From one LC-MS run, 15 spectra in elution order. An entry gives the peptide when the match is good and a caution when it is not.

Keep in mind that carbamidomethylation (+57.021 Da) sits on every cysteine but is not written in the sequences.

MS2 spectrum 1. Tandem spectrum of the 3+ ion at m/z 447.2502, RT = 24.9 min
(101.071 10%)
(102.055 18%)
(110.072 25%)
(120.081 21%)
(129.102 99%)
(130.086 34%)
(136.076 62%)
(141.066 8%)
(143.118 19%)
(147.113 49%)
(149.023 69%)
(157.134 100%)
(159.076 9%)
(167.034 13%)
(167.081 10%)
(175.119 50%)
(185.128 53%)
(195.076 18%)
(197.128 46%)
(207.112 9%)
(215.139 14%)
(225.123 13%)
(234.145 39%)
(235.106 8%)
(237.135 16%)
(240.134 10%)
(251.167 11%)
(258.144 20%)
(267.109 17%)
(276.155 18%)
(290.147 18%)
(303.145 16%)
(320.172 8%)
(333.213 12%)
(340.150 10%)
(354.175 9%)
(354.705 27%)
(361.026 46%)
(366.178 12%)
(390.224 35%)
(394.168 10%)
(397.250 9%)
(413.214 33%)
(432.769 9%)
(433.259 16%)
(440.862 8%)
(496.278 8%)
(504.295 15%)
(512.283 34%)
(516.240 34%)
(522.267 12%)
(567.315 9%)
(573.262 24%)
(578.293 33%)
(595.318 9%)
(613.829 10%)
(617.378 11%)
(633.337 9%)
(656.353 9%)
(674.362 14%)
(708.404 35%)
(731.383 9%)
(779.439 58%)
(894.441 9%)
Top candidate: LYRPGSVAYVSK
Assignment confidence: near certain
Runners-up: -
Formula: C62H98N16O17
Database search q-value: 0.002
Residues the ladder does not order: Y2-R3, P4-S6
Peak annotations: 147.113 y1, 234.145 y2, 333.213 y3, 496.278 y4, 567.315 y5, 613.829 y11^2+, 433.259 b3, 674.362 b6, 129.102 y1-H2O, 130.086 y1-NH3, 656.353 b6-H2O, 136.076 imm. Y

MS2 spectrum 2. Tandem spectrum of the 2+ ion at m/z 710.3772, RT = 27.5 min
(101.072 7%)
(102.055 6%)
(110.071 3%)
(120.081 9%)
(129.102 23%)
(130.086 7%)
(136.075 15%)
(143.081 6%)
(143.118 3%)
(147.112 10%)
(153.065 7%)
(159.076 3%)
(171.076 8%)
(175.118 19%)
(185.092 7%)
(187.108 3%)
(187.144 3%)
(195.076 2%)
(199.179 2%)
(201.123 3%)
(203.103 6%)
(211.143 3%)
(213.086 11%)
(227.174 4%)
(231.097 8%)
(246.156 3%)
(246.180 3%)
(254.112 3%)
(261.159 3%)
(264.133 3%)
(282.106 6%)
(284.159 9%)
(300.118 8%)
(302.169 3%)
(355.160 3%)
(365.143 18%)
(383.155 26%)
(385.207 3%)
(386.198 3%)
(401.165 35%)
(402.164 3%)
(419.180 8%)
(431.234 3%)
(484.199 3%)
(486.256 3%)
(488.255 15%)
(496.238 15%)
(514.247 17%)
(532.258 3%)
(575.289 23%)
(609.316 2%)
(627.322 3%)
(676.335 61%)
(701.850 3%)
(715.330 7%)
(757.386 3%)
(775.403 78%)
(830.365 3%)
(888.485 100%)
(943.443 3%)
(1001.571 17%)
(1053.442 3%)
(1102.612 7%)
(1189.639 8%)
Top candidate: ETSTIIVTSGGQAR
Assignment confidence: very likely
Runners-up: -
Formula: C58H102N18O23
Residues the ladder does not order: E1-T2, G11-Q12
Peak annotations: 175.118 y1, 246.156 y2, 431.234 y4, 488.255 y5, 575.289 y6, 676.335 y7, 775.403 y8, 888.485 y9, 1001.571 y10, 1102.612 y11, 1189.639 y12, 231.097 b2, 419.180 b4, 532.258 b5, 757.386 y8-H2O, 213.086 b2-H2O, 300.118 b3-H2O, 401.165 b4-H2O, 514.247 b5-H2O, 102.055 a1, 203.103 a2, 199.179 internal-II-CO, 201.123 internal-VT, 227.174 internal-II, 284.159 internal-STI-H2O, 302.169 internal-STI, 101.072 imm. Q

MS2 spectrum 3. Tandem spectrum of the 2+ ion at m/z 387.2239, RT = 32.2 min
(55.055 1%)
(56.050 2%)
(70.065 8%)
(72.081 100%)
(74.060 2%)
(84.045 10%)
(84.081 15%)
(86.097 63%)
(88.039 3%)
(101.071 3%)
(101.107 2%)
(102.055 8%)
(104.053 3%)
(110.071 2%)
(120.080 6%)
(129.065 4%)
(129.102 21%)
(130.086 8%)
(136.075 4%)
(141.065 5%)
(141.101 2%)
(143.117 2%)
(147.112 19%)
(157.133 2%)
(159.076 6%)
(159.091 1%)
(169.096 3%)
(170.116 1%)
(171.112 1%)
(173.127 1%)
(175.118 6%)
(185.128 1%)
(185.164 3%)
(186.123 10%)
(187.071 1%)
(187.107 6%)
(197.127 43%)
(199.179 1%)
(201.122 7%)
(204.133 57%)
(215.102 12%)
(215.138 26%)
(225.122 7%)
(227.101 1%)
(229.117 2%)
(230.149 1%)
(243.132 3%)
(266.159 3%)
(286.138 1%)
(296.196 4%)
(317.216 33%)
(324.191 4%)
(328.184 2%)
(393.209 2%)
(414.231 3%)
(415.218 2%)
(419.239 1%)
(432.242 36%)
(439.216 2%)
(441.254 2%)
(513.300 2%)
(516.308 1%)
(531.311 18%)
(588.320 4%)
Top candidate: ELVDLGK
Assignment confidence: very likely
Runners-up: -
Formula: C34H60N8O12
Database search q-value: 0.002
Residues the ladder does not order: E1-L2
Peak annotations: 147.112 y1, 204.133 y2, 317.216 y3, 432.242 y4, 531.311 y5, 266.159 y5^2+, 243.132 b2, 129.102 y1-H2O, 130.086 y1-NH3, 186.123 y2-H2O, 187.107 y2-NH3, 414.231 y4-H2O, 415.218 y4-NH3, 513.300 y5-H2O, 225.122 b2-H2O, 324.191 b3-H2O, 439.216 b4-H2O, 102.055 a1, 215.138 a2, 143.117 internal-LG-CO, 171.112 internal-LG, 201.122 internal-DL-CO, 215.102 internal-VD, 229.117 internal-DL, 286.138 internal-DLG, 328.184 internal-LVD, 72.081 imm. V, 84.045 imm. E-H2O, 84.081 imm. K-NH3, 86.097 imm. L/I, 88.039 imm. D, 101.107 imm. K

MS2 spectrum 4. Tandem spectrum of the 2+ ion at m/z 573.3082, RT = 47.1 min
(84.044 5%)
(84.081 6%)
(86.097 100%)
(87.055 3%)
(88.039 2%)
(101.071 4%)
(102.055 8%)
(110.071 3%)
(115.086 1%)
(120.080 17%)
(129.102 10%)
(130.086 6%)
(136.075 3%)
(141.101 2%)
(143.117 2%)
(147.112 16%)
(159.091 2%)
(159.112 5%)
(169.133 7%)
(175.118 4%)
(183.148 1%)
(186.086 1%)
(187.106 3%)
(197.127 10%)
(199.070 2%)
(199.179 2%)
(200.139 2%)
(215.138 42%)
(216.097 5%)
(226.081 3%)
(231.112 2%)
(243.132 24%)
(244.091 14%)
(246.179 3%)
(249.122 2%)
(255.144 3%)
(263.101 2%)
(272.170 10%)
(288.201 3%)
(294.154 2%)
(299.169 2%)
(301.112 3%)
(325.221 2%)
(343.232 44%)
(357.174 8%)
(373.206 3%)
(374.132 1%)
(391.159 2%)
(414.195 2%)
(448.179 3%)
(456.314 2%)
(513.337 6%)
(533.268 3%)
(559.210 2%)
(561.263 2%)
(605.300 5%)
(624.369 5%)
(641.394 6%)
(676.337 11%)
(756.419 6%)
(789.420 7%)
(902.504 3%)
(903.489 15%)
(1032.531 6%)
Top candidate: no reliable match

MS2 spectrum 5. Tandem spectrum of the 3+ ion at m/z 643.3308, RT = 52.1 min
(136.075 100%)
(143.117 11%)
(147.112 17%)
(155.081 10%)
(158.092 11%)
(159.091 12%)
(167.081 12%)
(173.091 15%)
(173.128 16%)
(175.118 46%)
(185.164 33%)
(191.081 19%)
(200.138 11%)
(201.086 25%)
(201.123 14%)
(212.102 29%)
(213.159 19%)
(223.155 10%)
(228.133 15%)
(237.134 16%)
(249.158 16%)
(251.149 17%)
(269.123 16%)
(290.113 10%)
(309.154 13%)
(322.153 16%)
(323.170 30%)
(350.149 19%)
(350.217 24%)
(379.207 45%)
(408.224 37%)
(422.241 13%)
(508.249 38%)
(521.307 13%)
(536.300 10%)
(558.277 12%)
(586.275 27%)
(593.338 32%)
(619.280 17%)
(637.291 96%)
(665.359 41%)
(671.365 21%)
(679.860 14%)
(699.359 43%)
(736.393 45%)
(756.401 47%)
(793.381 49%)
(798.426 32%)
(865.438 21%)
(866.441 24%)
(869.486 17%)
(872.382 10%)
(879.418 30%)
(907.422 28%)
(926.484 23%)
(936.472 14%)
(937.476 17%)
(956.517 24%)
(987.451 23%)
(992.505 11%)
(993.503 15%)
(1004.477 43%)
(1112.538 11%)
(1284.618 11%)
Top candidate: unidentified

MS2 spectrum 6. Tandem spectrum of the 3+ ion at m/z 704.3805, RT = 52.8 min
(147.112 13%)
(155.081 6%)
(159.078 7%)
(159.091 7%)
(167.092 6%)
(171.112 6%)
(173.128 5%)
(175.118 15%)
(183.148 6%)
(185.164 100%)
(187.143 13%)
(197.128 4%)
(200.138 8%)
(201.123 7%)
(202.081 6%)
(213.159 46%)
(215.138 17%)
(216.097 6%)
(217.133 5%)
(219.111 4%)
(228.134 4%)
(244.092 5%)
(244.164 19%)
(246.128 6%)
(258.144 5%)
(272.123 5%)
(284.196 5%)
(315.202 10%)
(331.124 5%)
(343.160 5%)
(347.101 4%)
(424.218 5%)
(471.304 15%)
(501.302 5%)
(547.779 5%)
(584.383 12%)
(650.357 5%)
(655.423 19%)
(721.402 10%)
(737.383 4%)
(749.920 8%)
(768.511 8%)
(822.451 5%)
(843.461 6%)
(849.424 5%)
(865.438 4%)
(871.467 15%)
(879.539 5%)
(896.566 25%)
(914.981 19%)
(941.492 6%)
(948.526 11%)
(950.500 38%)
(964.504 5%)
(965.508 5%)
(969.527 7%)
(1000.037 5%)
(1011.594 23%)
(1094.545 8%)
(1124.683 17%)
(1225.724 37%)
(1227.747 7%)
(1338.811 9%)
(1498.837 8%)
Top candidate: no peptide assigned

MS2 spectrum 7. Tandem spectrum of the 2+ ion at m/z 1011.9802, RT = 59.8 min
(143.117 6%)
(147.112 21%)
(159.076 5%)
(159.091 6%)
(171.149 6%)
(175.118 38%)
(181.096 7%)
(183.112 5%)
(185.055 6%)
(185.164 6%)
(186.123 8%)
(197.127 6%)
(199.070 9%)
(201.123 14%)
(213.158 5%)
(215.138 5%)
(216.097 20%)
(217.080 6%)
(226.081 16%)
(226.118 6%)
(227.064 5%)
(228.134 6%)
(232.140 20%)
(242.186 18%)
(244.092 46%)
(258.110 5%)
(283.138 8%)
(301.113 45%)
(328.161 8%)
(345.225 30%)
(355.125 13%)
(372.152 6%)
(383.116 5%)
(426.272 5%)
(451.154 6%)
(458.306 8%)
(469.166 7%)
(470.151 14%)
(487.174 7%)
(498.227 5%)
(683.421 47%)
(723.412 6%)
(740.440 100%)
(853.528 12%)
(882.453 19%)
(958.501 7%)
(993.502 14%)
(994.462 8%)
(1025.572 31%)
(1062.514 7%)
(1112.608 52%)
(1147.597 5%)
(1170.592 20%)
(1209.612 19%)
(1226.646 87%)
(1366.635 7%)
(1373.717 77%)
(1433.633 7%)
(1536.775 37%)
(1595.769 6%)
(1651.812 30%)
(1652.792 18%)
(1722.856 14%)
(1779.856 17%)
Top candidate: none found

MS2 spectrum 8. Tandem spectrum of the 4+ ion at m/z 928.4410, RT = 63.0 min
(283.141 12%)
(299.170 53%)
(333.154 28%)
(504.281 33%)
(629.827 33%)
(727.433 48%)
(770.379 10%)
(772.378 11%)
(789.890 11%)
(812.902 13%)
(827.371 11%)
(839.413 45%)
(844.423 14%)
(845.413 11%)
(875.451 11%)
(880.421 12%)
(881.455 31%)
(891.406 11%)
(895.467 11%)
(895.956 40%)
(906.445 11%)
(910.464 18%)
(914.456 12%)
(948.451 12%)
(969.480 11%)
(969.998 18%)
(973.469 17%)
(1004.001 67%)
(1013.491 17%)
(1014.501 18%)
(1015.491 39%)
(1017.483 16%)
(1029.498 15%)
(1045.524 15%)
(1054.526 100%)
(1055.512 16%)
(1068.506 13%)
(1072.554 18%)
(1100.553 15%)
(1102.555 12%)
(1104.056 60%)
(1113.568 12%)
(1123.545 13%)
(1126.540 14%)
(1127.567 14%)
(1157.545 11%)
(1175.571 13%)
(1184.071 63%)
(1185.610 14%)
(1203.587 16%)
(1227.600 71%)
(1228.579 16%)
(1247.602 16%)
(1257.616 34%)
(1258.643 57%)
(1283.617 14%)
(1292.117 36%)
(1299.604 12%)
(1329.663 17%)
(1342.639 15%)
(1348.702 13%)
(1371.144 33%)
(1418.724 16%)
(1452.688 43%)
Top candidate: unassigned

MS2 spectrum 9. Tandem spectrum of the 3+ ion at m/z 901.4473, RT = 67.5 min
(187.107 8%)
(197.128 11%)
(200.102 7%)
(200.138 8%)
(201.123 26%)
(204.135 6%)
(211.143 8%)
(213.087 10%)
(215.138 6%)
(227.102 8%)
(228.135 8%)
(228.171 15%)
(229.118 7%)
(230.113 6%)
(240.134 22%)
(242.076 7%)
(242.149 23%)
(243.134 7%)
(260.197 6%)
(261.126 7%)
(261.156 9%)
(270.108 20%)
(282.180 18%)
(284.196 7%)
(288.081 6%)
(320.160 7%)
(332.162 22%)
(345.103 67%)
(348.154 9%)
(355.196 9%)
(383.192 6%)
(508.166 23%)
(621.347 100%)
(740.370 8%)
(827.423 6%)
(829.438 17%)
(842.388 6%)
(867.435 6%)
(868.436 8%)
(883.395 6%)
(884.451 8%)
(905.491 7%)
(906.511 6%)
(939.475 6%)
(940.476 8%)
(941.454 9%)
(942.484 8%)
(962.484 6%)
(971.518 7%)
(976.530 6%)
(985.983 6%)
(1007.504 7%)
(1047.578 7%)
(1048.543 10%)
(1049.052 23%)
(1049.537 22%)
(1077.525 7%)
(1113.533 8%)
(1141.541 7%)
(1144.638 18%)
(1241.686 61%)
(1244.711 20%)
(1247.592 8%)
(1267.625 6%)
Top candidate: no confident match

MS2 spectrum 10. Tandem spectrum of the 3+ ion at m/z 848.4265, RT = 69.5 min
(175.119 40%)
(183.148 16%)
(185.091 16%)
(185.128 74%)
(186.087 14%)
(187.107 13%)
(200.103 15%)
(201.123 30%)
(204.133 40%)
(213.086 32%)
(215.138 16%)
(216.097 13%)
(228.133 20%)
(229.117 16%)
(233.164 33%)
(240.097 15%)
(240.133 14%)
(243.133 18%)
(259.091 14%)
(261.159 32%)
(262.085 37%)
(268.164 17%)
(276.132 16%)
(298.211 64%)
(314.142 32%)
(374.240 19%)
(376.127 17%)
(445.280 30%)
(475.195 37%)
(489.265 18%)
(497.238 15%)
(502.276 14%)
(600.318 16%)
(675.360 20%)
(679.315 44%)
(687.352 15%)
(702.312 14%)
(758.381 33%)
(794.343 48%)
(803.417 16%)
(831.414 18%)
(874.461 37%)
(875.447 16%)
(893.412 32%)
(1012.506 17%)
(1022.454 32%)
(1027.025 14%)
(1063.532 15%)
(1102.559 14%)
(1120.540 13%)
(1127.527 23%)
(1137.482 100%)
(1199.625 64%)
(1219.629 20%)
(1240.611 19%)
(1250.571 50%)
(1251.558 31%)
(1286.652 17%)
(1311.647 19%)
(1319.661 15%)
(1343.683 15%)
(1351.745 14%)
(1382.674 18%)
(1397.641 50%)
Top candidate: none found

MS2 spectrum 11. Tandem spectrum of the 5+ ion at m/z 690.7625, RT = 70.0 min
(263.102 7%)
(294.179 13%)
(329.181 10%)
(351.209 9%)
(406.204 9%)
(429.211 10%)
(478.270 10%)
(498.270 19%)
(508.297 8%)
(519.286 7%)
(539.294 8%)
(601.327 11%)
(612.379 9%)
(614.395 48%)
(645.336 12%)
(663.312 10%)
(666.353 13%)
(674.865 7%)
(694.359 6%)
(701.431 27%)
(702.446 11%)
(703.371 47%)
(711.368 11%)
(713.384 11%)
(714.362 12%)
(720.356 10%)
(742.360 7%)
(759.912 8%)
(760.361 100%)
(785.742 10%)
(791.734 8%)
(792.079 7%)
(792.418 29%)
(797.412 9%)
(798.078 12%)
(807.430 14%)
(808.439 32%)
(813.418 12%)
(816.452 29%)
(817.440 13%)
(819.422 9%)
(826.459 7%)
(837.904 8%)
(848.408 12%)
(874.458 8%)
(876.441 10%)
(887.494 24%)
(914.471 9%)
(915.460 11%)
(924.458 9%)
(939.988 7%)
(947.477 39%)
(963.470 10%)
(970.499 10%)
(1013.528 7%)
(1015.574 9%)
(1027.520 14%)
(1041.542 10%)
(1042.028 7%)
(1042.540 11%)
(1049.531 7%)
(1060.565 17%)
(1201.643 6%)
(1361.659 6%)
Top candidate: not identified

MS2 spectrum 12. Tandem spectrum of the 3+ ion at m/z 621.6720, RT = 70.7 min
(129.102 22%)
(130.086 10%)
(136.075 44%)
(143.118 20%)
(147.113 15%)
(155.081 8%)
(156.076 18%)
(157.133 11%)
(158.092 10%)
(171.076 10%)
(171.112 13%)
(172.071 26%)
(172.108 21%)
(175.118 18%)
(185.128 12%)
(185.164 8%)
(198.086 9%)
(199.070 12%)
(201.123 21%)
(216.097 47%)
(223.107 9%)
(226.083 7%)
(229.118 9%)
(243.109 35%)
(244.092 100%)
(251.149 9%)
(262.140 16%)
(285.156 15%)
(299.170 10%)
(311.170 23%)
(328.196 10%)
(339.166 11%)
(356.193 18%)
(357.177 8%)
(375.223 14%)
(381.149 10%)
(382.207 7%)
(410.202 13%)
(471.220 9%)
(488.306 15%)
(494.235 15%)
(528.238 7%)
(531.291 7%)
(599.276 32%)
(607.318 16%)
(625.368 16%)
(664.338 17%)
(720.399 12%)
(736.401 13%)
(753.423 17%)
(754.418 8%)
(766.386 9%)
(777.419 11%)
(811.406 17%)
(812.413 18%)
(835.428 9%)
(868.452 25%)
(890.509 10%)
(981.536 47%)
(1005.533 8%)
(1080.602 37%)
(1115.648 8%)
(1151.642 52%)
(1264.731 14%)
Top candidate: GNALDQEKVSSLYVALR
Assignment confidence: toss-up
Runners-up: -
Peak annotations: 175.118 y1, 1264.731 y11, 754.418 y13^2+, 172.071 b2, 243.109 b3, 356.193 b4, 471.220 b5, 599.276 b6, 158.092 y1-NH3, 890.509 y8-H2O, 226.083 b3-NH3, 339.166 b4-NH3, 328.196 a4, 299.170 internal-NAL, 357.177 internal-LDQ, 136.075 imm. Y

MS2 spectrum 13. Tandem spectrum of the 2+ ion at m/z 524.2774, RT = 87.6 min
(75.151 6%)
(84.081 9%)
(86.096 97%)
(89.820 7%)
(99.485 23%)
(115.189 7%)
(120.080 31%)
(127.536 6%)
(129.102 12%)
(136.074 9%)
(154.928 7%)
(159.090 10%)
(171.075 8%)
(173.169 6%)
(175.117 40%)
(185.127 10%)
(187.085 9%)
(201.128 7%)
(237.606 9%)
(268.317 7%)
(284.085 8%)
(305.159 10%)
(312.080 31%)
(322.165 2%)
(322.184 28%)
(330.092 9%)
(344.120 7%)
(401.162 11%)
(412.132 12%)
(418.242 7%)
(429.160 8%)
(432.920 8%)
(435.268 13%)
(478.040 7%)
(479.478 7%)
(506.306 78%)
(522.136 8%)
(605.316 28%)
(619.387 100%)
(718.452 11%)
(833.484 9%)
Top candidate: not identified

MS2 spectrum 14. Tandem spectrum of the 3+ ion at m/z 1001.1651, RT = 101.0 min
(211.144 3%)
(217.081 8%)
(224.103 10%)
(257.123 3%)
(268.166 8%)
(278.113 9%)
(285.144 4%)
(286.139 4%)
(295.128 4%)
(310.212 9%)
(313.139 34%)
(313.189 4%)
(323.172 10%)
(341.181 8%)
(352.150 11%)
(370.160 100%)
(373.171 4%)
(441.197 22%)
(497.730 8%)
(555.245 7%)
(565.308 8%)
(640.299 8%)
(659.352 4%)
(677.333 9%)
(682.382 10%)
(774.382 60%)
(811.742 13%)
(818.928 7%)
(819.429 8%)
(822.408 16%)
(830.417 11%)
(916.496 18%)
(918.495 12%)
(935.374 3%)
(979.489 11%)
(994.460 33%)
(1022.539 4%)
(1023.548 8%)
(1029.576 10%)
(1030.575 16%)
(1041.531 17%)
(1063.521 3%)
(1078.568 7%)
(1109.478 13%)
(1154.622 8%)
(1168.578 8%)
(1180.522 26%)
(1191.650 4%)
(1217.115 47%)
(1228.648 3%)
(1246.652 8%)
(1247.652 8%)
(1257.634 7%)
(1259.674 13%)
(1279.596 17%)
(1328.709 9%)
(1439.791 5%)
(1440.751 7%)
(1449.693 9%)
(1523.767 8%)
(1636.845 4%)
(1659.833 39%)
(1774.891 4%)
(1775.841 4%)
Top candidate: no confident match

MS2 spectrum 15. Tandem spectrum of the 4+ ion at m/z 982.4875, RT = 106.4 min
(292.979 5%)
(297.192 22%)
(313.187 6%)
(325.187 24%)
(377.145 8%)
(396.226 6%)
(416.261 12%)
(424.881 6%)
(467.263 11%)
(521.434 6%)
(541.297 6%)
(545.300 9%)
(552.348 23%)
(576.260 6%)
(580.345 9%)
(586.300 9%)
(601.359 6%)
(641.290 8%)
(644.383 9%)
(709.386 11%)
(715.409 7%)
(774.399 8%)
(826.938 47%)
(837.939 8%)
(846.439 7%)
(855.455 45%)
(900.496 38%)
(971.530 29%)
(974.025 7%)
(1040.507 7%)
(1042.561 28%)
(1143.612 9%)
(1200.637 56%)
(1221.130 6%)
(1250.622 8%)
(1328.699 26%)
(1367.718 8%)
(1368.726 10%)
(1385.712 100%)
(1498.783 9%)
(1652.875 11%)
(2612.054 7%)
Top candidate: none found

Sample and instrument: Sample origin: Phaeodactylum tricornutum. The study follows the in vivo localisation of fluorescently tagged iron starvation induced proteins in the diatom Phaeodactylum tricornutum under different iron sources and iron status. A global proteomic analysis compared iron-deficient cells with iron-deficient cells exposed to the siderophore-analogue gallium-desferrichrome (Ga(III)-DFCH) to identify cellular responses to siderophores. The protease here was trypsin. Acquisition instrument: Q Exactive Plus.